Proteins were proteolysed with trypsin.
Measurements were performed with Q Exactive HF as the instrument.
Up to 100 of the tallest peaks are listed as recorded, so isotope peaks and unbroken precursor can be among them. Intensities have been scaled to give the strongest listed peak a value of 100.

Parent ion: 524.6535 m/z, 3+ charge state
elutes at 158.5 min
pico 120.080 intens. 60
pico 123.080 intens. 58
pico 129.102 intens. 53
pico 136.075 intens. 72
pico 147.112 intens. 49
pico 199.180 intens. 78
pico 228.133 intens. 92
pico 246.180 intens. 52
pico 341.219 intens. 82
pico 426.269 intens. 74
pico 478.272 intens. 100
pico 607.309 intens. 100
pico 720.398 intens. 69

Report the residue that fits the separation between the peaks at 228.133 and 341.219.
Gap 113.086: leucine or isoleucine (L/I), residue mass 113.084.

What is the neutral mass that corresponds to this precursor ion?
1570.939 Da [(m/z − 1.00728) × 3].

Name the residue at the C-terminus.
It is lysine (K).

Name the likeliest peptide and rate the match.
VQLLALTLLETMVK
Posterior probability: 0.99
Other contenders: none

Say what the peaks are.
607.309 y5+; 478.272 y4+; 228.133 b2+; 341.219 b3+; 426.269 int QLLA; 720.398 y6+; 129.102 y1-H2O+; 246.180 y2+; 147.112 y1+

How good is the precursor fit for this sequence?
The m/z calculates to 524.6529, so the error is +1.2 ppm.

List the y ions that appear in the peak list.
y1, y2, y4, y5 and y6.